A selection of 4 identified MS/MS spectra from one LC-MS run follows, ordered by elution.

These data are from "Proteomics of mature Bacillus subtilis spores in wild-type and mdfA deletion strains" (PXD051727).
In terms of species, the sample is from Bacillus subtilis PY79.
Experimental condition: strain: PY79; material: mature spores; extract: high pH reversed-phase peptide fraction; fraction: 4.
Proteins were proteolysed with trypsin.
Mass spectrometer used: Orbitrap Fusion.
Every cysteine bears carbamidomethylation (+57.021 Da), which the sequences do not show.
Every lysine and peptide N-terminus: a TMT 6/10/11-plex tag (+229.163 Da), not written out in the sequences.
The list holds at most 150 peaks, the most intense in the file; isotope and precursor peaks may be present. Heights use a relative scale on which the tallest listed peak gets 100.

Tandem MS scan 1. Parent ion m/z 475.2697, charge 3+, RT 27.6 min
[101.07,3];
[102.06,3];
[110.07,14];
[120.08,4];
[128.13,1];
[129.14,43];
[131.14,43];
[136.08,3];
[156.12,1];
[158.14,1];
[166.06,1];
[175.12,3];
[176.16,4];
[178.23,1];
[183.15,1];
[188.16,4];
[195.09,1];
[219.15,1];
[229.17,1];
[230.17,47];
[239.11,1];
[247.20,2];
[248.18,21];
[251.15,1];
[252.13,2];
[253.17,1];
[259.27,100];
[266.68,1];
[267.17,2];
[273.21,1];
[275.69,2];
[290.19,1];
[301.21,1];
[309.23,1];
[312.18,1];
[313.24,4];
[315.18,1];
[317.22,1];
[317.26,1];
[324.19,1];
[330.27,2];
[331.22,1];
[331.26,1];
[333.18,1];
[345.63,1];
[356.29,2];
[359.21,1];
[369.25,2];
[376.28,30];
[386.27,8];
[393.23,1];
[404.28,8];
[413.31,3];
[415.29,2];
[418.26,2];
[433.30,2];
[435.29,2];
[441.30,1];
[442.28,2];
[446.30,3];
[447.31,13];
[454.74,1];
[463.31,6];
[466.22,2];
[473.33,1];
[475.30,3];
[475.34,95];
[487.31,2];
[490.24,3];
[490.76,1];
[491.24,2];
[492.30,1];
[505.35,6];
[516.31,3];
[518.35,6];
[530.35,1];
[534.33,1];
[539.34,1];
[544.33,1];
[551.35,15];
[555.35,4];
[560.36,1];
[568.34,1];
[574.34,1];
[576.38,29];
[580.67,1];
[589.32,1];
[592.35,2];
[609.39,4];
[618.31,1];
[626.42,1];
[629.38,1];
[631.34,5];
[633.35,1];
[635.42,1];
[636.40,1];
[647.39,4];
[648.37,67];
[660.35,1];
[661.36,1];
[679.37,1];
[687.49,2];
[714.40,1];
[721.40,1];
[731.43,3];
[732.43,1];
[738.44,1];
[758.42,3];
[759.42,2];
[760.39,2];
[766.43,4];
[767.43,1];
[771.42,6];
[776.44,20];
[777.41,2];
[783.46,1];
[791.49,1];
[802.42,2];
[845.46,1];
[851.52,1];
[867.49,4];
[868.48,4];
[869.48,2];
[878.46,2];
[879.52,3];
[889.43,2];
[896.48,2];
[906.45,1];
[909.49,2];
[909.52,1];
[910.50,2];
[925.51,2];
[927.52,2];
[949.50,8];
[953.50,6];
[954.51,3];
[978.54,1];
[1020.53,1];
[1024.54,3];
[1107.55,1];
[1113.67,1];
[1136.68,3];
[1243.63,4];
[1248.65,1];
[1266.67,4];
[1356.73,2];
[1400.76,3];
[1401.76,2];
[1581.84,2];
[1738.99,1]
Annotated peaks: 376.28 y1 +K; 447.31 y2 +A; 518.35 y3 +A; 647.39 y4 +E; 776.44 y5 +E; 386.27 b1 +R; 267.17 b2^2 +F; 648.37 b3 +N(+0.98); 777.41 b4 +E; 906.45 b5 +E; 629.38 y4-H2O; 1020.53 y7-H2O; 516.31 b2-NH3; 631.34 b3-NH3; 760.39 b4-NH3; 889.43 b5-NH3; 505.35 a2; 878.46 a5; 102.06 imm(E); 120.08 imm(F); 230.17 cleaved tag; 128.13 reporter; 129.14 reporter; 131.14 reporter
Putative peptide: RFN(+0.98)EEAAK, probability 0.99
PTMs: deamidation on N3
Explained intensity: 38%
Species: Bacillus subtilis
Residues the ladder does not order: none

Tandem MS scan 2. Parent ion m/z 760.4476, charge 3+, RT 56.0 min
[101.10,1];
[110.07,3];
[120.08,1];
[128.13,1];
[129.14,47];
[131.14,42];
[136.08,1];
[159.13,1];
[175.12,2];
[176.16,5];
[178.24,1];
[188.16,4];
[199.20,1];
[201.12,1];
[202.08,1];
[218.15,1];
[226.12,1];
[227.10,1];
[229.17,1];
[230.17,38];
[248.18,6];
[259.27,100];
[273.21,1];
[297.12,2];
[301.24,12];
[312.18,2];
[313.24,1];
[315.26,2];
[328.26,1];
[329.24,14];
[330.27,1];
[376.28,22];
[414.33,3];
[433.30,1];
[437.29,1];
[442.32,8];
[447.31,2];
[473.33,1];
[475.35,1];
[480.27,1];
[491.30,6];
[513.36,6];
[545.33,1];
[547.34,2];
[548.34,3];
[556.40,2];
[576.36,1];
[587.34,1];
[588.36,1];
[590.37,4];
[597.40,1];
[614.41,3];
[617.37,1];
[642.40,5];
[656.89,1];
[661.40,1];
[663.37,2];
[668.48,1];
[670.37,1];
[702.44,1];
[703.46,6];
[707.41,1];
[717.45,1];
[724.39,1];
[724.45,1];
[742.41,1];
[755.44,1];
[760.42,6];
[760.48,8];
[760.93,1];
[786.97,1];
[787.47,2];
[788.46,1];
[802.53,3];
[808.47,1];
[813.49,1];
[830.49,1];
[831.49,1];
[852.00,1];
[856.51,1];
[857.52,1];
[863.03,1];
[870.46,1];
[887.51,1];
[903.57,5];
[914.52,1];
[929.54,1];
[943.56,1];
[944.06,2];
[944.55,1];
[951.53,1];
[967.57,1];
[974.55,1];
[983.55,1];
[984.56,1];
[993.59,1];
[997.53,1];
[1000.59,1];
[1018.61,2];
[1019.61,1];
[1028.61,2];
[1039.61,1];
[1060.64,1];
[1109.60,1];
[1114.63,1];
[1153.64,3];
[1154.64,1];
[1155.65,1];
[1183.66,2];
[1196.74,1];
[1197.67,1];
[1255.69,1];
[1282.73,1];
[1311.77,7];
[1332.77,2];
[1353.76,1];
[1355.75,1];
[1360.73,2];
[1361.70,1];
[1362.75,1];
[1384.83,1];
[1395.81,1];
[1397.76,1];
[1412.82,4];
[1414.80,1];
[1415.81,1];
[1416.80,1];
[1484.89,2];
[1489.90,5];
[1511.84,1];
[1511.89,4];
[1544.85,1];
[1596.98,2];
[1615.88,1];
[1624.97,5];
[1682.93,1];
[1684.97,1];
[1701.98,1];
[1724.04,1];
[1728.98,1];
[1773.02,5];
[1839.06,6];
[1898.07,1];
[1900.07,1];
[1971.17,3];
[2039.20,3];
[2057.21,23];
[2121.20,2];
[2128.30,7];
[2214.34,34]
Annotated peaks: 376.28 y1 +K; 491.30 y2 +D; 590.37 y3 +V; 703.46 y4 +L; 802.53 y5 +V; 903.57 y6 +T; 1018.61 y7 +D; 1489.90 y10 +GGK; 329.24 b1 +V; 442.32 b2 +I; 513.36 b3 +A; 642.40 b4 +E; 1000.59 y7-H2O; 1701.98 y12-CH4SO; 1773.02 y13-CH4SO; 1196.74 b8-CH4SO; 1311.77 b9-CH4SO; 1412.82 b10-CH4SO; 1511.89 b11-CH4SO; 1624.97 b12-CH4SO; 1724.04 b13-CH4SO; 1839.06 b14-CH4SO; 301.24 a1; 414.33 a2; 614.41 a4; 587.34 int(GGKD); 230.17 cleaved tag; 128.13 reporter; 129.14 reporter; 131.14 reporter; 1019.61 y7 13C
Putative peptide: VIAEM(+15.99)GGKDTVLVDK via the M+1 peak, probability 0.99
PTMs: oxidation on M5
Explained intensity: 46%
Species: Bacillus subtilis
Residues the ladder does not order: G6-K8

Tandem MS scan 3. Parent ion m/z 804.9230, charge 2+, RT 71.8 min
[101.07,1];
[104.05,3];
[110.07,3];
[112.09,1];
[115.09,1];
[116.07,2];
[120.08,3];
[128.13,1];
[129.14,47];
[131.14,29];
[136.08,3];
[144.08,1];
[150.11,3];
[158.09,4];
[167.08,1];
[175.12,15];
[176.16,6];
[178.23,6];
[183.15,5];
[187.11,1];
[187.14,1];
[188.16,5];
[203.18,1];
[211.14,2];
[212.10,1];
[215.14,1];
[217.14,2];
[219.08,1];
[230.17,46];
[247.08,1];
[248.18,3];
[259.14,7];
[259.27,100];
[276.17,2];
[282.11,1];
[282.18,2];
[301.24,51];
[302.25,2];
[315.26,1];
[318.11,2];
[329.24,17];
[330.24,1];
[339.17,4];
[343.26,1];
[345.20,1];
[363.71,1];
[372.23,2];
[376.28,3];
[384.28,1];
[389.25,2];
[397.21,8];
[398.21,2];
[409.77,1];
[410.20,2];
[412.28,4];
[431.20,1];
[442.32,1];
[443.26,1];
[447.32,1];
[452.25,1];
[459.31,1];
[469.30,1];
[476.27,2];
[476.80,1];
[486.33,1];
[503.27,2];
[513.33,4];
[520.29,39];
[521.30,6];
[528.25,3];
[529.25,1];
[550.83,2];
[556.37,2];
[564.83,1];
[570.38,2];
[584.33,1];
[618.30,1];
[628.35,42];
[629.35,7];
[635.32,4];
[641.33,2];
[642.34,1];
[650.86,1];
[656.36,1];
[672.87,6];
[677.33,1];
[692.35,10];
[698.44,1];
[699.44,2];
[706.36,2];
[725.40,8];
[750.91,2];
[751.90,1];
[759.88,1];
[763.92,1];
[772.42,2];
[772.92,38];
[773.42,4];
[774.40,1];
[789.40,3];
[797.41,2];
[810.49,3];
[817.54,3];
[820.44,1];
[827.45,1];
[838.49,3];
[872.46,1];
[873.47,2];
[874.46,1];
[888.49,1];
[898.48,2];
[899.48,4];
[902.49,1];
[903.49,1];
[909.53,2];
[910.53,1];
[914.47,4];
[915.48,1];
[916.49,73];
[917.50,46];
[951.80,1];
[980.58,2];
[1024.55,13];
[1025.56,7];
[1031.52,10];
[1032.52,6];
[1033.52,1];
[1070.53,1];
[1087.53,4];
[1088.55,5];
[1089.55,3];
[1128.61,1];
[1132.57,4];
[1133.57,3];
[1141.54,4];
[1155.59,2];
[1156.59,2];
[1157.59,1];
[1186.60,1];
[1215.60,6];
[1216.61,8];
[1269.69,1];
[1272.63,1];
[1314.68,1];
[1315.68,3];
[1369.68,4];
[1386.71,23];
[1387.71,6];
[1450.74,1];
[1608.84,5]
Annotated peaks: 175.12 y1 +R; 276.17 y2 +T; 389.25 y3 +L; 520.29 y4 +M; 635.32 y5 +D; 706.36 y6 +A; 916.49 y8 +PI; 1031.52 y9 +D; 1132.57 y10 +T; 329.24 b1 +V; 476.27 b2 +M(+15.99); 692.35 b4 +TD; 789.40 b5 +P; 902.49 b6 +I; 1088.55 b8 +AD; 158.09 y1-NH3; 259.14 y2-NH3; 372.23 y3-NH3; 503.27 y4-NH3; 618.30 y5-NH3; 898.48 y8-H2O; 1215.60 y11-CH4SO; 412.28 b2-CH4SO; 513.33 b3-CH4SO; 628.35 b4-CH4SO; 725.40 b5-CH4SO; 838.49 b6-CH4SO; 909.53 b7-CH4SO; 1024.55 b8-CH4SO; 1155.59 b9-CH4SO; 301.24 a1; 772.42 parent-CH4SO^2; 282.18 int(PIA); 318.11 int(ADM); 397.21 int(DPIA); 431.20 int(IADM); 528.25 int(PIADM); 641.33 int(PIADML); 104.05 imm(M); 112.09 imm(R-NH3); 230.17 cleaved tag; 128.13 reporter; 129.14 reporter; 131.14 reporter; 302.25 a1 13C; 330.24 b1 13C; 398.21 int(DPIA) 13C; 521.30 y4 13C; 529.25 int(PIADM) 13C; 629.35 b4-CH4SO 13C; 642.34 int(PIADML) 13C; 772.92 parent-CH4SO^2 13C; 773.42 parent-CH4SO^2 13C2; 899.48 y8-H2O 13C; 903.49 b6 13C; 910.53 b7-CH4SO 13C; 917.50 y8 13C; 1025.56 b8-CH4SO 13C; 1032.52 y9 13C; 1089.55 b8 13C; 1133.57 y10 13C; 1156.59 b9-CH4SO 13C; 1216.61 y11-CH4SO 13C
Putative peptide: VM(+15.99)TDPIADMLTR via the M+1 peak, probability 0.99
PTMs: oxidation on M2
Explained intensity: 69%
Species: Bacillus subtilis
Residues the ladder does not order: none

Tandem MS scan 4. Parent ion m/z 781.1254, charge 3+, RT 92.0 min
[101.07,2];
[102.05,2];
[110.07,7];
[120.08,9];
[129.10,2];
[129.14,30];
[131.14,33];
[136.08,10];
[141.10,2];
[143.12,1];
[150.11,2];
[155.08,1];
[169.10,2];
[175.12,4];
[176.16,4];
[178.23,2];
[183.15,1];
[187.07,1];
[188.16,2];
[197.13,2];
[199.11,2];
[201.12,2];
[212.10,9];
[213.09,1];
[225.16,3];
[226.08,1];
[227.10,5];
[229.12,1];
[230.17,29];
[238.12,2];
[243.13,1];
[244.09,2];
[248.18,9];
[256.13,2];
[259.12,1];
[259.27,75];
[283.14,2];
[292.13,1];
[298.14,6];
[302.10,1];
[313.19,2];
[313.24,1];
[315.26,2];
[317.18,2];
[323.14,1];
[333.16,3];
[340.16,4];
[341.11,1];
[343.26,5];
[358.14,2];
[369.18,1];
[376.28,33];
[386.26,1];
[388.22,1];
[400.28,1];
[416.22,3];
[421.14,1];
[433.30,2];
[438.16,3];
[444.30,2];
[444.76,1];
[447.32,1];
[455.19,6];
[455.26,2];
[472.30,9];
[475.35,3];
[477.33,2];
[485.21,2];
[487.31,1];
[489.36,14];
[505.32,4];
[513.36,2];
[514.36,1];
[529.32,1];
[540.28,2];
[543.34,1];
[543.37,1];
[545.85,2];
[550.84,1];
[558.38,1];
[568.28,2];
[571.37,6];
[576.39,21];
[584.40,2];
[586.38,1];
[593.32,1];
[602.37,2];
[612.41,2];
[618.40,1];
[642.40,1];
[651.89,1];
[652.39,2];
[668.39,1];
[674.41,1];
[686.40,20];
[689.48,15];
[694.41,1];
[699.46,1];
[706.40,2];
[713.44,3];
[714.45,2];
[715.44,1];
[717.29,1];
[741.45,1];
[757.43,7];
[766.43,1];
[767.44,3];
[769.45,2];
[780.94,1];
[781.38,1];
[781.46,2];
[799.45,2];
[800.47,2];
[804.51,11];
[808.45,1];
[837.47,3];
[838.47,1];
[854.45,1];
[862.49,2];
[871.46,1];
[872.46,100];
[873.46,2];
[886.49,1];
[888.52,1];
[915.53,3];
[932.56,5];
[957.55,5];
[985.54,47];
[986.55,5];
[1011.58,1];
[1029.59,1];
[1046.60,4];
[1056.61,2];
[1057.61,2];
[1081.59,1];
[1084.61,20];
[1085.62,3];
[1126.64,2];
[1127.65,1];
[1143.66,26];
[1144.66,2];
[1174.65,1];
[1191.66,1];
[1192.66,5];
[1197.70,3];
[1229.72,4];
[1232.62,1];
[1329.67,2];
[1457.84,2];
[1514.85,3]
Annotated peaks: 376.28 y1 +K; 489.36 y2 +L; 576.39 y3 +S; 689.48 y4 +L; 804.51 y5 +D; 932.56 y6 +Q; 1046.60 y7 +N; 1143.66 y8 +P; 343.26 b1 +L; 472.30 b2 +E; 571.37 b3 +V; 686.40 b4 +D; 757.43 b5 +A; 872.46 b6 +D; 985.54 b7 +L; 1084.61 b8 +V; 1197.70 b9 +I; 558.38 y3-H2O; 915.53 y6-NH3; 1029.59 y7-NH3; 1126.64 y8-NH3; 668.39 b4-H2O; 854.45 b6-H2O; 315.26 a1; 444.30 a2; 543.37 a3; 957.55 a7; 1056.61 a8; 187.07 int(DA); 201.12 int(LS); 212.10 int(PN); 229.12 int(EV); 244.09 int(QD); 302.10 int(DAD); 340.16 int(PNQ); 358.14 int(NQD); 455.19 int(PNQD); 568.28 int(PNQDL); 101.07 imm(Q); 102.05 imm(E); 230.17 cleaved tag; 129.14 reporter; 131.14 reporter; 873.46 b6 13C; 986.55 b7 13C; 1085.62 b8 13C; 1127.65 y8-NH3 13C; 1144.66 y8 13C
Putative peptide: LEVDADLVIPNQDLSLK via the M+1 peak, probability 0.99
PTMs: only the fixed ones
Explained intensity: 64%
Species: Bacillus subtilis
Residues the ladder does not order: none